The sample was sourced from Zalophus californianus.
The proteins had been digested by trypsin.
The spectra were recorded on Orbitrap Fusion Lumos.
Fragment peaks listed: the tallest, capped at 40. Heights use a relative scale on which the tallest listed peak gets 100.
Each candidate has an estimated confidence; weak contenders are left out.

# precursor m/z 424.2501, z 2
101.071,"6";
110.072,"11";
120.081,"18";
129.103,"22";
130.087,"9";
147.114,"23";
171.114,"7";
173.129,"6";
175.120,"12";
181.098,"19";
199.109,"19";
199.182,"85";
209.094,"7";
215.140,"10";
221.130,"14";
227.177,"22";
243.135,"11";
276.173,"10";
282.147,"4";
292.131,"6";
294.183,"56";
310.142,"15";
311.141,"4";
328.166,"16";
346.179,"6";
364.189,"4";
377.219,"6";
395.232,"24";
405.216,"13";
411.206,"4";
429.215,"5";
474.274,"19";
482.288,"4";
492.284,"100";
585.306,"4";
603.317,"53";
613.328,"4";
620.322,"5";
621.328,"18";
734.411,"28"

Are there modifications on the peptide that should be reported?
The answer is no.

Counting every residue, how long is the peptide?
7 residues long.

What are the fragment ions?
492.284 → y4
199.182 → a2
294.183 → y2
603.317 → y5-H2O
734.411 → y6
395.232 → y3
147.114 → y1
129.103 → y1-H2O
227.177 → b2
474.274 → y4-H2O
199.109 → internal PT
181.098 → internal PT-H2O
120.081 → F immonium
621.328 → y5
328.166 → internal PTF-H2O
243.135 → internal LE
276.173 → y2-H2O
215.140 → internal LE-CO
130.087 → y1-NH3
171.114 → internal PT-CO
377.219 → y3-H2O
346.179 → internal PTF

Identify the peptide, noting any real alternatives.
  ILEPTFK | very strong

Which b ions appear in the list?
b2.